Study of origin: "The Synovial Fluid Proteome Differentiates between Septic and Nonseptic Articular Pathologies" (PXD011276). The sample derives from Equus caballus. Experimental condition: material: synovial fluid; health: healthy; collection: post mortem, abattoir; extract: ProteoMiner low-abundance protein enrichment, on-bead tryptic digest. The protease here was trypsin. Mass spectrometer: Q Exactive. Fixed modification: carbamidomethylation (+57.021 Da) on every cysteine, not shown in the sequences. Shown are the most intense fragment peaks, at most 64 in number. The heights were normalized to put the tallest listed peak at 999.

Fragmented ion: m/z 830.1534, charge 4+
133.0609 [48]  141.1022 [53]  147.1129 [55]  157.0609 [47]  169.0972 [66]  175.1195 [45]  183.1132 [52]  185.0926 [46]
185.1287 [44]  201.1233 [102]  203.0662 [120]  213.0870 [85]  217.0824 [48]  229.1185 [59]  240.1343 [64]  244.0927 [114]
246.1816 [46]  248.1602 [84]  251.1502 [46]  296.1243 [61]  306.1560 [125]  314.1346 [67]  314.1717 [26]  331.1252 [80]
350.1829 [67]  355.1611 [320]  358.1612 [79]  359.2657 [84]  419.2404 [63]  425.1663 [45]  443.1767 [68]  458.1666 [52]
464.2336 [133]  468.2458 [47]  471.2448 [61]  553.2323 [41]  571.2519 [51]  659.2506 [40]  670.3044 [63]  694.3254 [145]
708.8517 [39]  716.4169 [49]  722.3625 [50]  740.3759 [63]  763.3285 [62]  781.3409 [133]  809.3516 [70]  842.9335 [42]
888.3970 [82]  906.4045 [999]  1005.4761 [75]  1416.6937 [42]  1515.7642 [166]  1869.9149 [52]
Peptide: PAHLGQNGVQREEVPAADLSDQVPDTESETK - strong
Monoisotopic mass: 3316.5808 Da | Precursor error: +1.1 ppm | Matched intensity: 77% | Cleavages seen: 13 of 30 | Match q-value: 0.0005 | Source protein: Complement C3 (C3, F7BTW7) | Species: Equus caballus | Precursor neutral mass: 3316.584 Da | Order taken from the database: P1-A2, G5-E13, P15-D18, L19-Q22, T26-E27, S28-E29
Peak annotations: 141.10 = a2, 147.11 = y1, 169.10 = b2, 183.11 = int(LS-H2O), 185.09 = int(PD-CO), 201.12 = int(LS), 203.07 = int(SD), 213.09 = int(PD), 217.08 = int(DT), 229.12 = int(EV), 240.13 = int(PAA), 244.09 = int(DQ), 248.16 = y2, 251.15 = int(HL), 296.12 = int(PDT-H2O), 306.16 = b3, 314.13 = int(PDT), 331.13 = int(SDQ), 355.16 = int(PAAD), 358.16 = int(EEV), 419.24 = b4, 443.18 = int(PDTE), 464.23 = y4, 468.25 = int(PAADL), 659.25 = int(PDTESE), 694.33 = y6, 708.85 = b13++, 809.35 = y7, 888.40 = y8-H2O, 906.40 = y8, 1005.48 = y9, 1416.69 = b13, 1515.76 = b14, 1869.91 = b18